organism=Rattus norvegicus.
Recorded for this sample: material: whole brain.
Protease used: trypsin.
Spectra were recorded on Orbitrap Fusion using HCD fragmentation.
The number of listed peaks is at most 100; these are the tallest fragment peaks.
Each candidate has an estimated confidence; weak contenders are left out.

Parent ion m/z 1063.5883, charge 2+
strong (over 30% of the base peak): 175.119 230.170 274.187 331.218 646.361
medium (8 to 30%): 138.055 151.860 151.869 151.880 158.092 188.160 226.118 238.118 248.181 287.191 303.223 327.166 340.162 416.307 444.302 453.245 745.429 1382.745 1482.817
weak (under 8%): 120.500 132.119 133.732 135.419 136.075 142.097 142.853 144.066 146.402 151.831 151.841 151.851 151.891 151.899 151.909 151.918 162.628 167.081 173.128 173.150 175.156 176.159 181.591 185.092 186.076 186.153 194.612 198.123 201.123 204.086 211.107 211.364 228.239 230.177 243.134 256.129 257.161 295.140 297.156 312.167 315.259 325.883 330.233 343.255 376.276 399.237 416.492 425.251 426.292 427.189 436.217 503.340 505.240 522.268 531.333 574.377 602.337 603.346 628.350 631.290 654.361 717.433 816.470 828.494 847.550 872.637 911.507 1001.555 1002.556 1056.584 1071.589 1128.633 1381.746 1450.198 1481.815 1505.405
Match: [TMT6plex]-TLSDVPSAAPQNLSLEVR
Certainty: 99%
Elemental formula: C89[13C]4H157N24[15N]O31
Theoretical neutral mass: 2125.1582 Da
Precursor error: +1.8 ppm
From protein: Neogenin (Neo1, P97603)
Protein positions: 597-614
Species: Rattus norvegicus
Fragment assignments:
| m/z | ion |
|---|---|
| 646.361 | b4 |
| 230.170 | intact tag |
| 331.218 | b1 |
| 274.187 | y2 |
| 175.119 | y1 |
| 340.162 | int. PQN |
| 303.223 | a1 |
| 444.302 | b2 |
| 453.245 | int. PQNL |
| 745.429 | b5 |
| 238.118 | int. PSA-H2O |
| 158.092 | y1-NH3 |
| 416.307 | a2 |
| 327.166 | int. PSAA |
| 1071.589 | b9 |
| 717.433 | a5 |
| 603.346 | y5 |
| 628.350 | b4-H2O |
| 297.156 | int. APQ |
| 503.340 | a3 |
| 531.333 | b3 |
| 257.161 | y2-NH3 |
| 1381.746 | y13 |
| 911.507 | b7-H2O |
| 426.292 | b2-H2O |
| 256.129 | int. PSA |